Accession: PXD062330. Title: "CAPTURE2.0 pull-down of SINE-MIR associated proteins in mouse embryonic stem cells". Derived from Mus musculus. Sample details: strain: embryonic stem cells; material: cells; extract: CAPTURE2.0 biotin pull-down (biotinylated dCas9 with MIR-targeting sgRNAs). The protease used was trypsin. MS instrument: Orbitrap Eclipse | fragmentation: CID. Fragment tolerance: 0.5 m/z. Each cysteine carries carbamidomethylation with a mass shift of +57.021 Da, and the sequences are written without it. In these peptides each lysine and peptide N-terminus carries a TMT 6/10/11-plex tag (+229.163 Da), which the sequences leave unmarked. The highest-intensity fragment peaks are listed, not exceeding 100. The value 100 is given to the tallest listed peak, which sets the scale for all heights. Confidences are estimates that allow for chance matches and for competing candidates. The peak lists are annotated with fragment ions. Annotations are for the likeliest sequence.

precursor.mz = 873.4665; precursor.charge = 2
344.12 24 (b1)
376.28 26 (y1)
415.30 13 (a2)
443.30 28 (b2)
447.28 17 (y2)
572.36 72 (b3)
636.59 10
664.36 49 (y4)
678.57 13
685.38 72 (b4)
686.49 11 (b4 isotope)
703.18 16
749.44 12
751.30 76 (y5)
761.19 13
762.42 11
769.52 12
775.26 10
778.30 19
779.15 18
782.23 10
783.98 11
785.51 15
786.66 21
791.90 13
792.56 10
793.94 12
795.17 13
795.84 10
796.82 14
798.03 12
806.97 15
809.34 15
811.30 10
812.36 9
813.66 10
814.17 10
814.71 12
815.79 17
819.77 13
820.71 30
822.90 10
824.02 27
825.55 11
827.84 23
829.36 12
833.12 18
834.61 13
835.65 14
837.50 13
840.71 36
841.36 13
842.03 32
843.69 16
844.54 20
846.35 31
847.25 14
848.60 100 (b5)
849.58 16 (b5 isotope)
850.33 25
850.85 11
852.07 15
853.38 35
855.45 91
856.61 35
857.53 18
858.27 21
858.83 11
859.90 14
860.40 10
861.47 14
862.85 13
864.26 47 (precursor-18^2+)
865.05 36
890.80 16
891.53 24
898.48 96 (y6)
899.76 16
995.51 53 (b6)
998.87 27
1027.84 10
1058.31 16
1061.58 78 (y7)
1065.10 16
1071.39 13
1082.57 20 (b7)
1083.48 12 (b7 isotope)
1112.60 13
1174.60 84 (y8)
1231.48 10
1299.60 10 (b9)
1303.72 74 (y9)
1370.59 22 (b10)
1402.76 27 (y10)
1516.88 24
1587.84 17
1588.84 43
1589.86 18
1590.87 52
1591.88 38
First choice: NVELYFSGCAK, confident
Modified residues: only the fixed ones
Molecular formula: C73[13C]8H126N16[15N]2O22S
Calculated mass: 1744.9224 Da
Share of listed intensity explained: 42%
Backbone bonds with an ion: 9 of 10
Protein: DNA (cytosine-5)-methyltransferase 1 (Dnmt1, P13864)
Position in protein: 436-446
Species: Mus musculus
Stretches of unproven order: G8-C9